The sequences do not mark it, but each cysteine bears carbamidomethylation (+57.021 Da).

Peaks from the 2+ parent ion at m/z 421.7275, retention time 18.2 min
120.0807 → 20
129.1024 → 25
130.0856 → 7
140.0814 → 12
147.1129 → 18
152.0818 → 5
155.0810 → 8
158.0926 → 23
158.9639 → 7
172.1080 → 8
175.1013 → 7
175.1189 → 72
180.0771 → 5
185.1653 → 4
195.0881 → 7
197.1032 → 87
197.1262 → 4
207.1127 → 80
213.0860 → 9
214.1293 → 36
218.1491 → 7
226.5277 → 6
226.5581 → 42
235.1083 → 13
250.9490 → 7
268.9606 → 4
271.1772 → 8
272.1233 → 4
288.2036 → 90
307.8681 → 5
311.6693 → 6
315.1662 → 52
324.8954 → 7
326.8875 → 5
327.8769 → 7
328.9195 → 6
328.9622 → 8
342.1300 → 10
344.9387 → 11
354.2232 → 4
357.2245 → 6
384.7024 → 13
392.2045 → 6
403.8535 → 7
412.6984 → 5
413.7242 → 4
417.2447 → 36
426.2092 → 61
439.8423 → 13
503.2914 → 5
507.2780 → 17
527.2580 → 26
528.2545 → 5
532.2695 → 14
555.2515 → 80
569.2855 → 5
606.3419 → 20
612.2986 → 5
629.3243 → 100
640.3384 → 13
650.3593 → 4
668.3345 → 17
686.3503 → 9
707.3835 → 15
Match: GRPDEIR
How sure: 0.60
Other contenders: none of these [0.40]
Observed mass: 841.440 Da
Marked peaks: y1-17 (158.0926) | y1 (175.1189) | b2-17 (197.1032) | int PD (213.0860) | b2 (214.1293) | y2-17 (271.1772) | y2 (288.2036) | y5^2+ (315.1662) | int PDE (342.1300) | y6-17^2+ (384.7024) | y3 (417.2447) | b4 (426.2092) | a5 (527.2580) | y4 (532.2695) | b5 (555.2515) | y5-17 (612.2986) | y5 (629.3243) | a6 (640.3384) | b6 (668.3345)

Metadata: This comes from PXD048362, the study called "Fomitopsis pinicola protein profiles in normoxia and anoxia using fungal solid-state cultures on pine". The sample originates from Fomitopsis pinicola. The protein sample was treated with trypsin for digestion. The mass spectrometer used for acquisition was Orbitrap Exploris 480.